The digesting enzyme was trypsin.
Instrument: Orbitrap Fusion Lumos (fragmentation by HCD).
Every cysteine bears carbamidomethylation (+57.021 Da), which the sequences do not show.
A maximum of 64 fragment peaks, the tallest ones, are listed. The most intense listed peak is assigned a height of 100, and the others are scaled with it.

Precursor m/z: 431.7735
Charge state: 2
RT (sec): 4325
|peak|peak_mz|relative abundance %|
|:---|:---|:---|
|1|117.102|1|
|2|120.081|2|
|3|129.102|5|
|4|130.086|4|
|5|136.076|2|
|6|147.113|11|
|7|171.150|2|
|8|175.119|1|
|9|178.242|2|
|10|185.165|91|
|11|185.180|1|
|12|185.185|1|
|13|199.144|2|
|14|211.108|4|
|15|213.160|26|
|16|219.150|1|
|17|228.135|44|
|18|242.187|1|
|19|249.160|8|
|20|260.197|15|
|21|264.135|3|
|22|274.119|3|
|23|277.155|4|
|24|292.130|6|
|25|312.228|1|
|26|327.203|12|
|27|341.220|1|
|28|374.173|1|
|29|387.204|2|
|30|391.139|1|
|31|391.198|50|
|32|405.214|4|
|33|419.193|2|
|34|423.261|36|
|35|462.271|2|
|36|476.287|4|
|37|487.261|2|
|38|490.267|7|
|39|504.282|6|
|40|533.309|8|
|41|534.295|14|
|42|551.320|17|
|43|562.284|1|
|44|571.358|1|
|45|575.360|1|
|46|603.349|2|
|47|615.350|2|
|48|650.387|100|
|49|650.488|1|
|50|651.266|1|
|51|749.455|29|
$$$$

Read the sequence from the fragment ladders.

The precursor appears at m/z 431.7735 with charge 2+; its neutral mass is 861.532 Da.

y ions read from the C-terminal end; the starting point is water plus a proton (19.018):
y1 147.113: +128.095 = K
y2 260.197: +113.084 = L/I
y3 423.261: +163.064 = Y
y4 551.320: +128.059 = Q
y5 650.387: +99.067 = V
y6 749.455: +99.068 = V
The last y ion falls 113.08 short of MH+, which corresponds to L/I

Reading the b ions from the N-terminus, with a proton (1.007) as the start:
b2 213.160: +212.153 = tentatively L/I + V, order unknown
b3 312.228: +99.068 = V
b5 603.349: +291.121 = tentatively Q + Y, order unknown
The whole peptide (MH+ - H2O) lies 241.18 above the last b ion, matching tentatively K + L/I, order unknown

This spectrum was matched to LVVQYIK, which has a computed mass of 861.532 Da. The masses do not tell L from I, so that choice is not read from the ladders.

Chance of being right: 0.99
Explained peaks:
- 129.102: y1-H2O
- 130.086: y1-NH3
- 136.076: Imm-Y
- 147.113: y1
- 171.150: int VV-CO
- 185.165: a2
- 199.144: int VV
- 213.160: b2
- 228.135: int VQ
- 242.187: y2-H2O
- 249.160: int YI-CO
- 260.197: y2
- 264.135: int QY-CO
- 277.155: int YI
- 292.130: int QY
- 312.228: b3
- 327.203: int VVQ
- 391.198: int VQY
- 405.214: int QYI
- 423.261: y3
- 490.267: int VVQY
- 504.282: int VQYI
- 533.309: y4-H2O
- 534.295: y4-NH3
- 551.320: y4
- 575.360: a5
- 603.349: b5
- 650.387: y5
- 749.455: y6